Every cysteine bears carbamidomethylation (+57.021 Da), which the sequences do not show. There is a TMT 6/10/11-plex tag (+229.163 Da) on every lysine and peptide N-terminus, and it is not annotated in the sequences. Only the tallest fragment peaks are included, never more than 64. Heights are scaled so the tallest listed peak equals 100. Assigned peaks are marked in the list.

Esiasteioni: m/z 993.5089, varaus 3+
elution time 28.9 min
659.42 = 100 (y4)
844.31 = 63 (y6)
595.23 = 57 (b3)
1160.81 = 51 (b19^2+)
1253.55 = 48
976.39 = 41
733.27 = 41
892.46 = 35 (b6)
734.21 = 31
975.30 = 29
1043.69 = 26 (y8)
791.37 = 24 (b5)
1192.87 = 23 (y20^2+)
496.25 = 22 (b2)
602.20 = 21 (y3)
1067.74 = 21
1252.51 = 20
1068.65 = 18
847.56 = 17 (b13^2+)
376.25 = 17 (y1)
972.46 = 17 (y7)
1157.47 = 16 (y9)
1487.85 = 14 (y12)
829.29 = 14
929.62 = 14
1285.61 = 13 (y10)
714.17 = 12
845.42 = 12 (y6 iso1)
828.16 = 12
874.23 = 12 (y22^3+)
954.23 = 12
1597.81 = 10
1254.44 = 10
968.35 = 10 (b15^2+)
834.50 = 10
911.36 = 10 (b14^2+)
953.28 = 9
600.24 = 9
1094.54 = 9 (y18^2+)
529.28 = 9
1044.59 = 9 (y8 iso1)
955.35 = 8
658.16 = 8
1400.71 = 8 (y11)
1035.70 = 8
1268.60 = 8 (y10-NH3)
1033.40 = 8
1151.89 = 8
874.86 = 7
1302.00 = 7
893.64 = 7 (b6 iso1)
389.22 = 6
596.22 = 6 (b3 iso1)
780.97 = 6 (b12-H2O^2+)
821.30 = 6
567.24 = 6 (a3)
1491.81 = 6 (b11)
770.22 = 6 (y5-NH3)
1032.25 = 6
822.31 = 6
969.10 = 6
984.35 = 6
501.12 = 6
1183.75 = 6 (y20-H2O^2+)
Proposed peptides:
- EHVPVTPQCTLSDQNAQGQGPEK (prob. 0.99)
Monoisotopic mass: 2977.4969 Da | Error: +2.7 ppm | Explained intensity: 58% | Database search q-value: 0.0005 | From protein: Tyrosine-protein phosphatase non-receptor type 13 (PTPN13, Q12923) | Organism: Homo sapiens | Neutral mass: 2977.505 Da | Order not fixed by the main ion series: P4-V5, P7-L11, G18-Q19, P21-E22

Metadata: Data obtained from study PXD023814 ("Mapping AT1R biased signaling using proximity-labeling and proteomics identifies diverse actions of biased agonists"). The analysed material came from Homo sapiens. Sample details: material: cells (streptavidin-enriched proximity-labeled proteins); genotype: doxycycline-inducible AT1R-APEX overexpression; extract: biotin-streptavidin enrichment; method: TMT multiplexed labeling, Orbitrap. Digest: trypsin. Fragmentation mode: CID. Fragments were measured at unit resolution, so match them within 0.5 m/z.